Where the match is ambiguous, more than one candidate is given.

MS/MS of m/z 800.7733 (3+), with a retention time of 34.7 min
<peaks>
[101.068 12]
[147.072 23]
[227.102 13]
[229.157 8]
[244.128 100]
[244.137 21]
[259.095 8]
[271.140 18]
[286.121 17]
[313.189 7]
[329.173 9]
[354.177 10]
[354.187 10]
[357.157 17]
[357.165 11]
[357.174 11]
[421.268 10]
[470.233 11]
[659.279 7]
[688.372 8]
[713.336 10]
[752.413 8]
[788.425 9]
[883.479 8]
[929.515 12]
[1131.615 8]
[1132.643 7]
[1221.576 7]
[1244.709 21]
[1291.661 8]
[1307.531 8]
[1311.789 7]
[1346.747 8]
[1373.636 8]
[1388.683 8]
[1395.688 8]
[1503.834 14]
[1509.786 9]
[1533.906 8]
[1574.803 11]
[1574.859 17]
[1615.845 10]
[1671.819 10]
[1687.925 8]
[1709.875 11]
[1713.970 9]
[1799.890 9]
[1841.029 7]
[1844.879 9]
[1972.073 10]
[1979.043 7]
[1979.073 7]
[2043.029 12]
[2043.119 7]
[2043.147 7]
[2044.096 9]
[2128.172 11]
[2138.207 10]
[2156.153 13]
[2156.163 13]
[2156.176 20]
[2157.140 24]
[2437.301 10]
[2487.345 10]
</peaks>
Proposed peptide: VSKMRM[Oxidation]ATPLLMQALPMGALPQ (about even) / VSKM[Oxidation]RMATPLLMQALPMGALPQ (about even)
Same sequence; the site is what is uncertain.
From protein: HLA class II histocompatibility antigen gamma chain (CD74, P04233)
Residues: 104-125
Species: Homo sapiens
Observed mass: 2399.298 Da
Marked peaks (top candidate):
mz,ion
147.072,y1
227.102,y2-17
244.128,y2
286.121,internal-PMG
313.189,internal-QAL
357.165,internal-PMGA
688.372,b12^2
752.413,b13^2
1131.615,b10
1244.709,b11
1503.834,b13
1574.803,b14
1687.925,b15
2044.096,b19
2157.140,b20

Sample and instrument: The sample was sourced from Homo sapiens. Sample conditions: run type: fraction series; strain: IHW09023; material: HLA-homozygous B lymphoblastoid cells; medium: RPMI with 15% fetal bovine serum and sodium pyruvate; extract: HLA-DQ-bound peptides (SPVL3 antibody affinity eluate); fraction: RP-HPLC fraction 25. Proteolytic digestion was not part of the sample preparation. MS instrument: TripleTOF 5600.